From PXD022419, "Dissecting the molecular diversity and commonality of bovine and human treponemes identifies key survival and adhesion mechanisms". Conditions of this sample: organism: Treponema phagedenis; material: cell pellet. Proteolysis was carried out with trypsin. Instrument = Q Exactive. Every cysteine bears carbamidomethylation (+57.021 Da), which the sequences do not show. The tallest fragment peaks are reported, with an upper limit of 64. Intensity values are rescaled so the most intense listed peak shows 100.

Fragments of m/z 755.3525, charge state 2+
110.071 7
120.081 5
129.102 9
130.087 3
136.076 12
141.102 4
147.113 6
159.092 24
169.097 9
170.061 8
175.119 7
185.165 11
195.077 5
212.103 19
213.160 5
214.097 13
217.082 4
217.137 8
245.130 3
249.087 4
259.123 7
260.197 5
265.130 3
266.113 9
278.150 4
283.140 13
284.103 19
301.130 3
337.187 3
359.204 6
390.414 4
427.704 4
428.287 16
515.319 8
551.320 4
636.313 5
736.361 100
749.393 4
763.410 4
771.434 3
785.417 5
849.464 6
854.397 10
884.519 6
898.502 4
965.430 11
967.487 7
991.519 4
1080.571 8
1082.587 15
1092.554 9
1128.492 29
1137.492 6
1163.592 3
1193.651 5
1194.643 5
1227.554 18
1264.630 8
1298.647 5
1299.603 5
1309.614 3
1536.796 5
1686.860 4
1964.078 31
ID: NPAVYNDPFMWR (near certain, 99%)
Modified residues: none; Calculated monoisotopic mass: 1508.6871 Da; Precursor error: +2.2 ppm; Share of listed intensity explained: 45%; Order not fixed by the main ion series: N1-P2, N6-D7, P8-W11
Fragment annotation: 120.081 (imm F) | 136.076 (imm Y) | 141.102 (int. PA-CO) | 159.092 (imm W) | 169.097 (int. PA) | 175.119 (y1) | 195.077 (b2-NH3) | 212.103 (b2) | 245.130 (int. PF) | 265.130 (b3-H2O) | 266.113 (b3-NH3) | 283.140 (b3) | 736.361 (y5) | 965.430 (y7) | 1128.492 (y8) | 1227.554 (y9)
Likely interfering peptide: WNPDEQRLDILLQQSPALK (3+, m/z 755.41): 147.113 (y1) | 260.197 (y2) | 301.130 (b2) | 428.287 (y4) | 515.319 (y5) | 771.434 (y7) | 884.519 (y8) | 1964.078 (y17)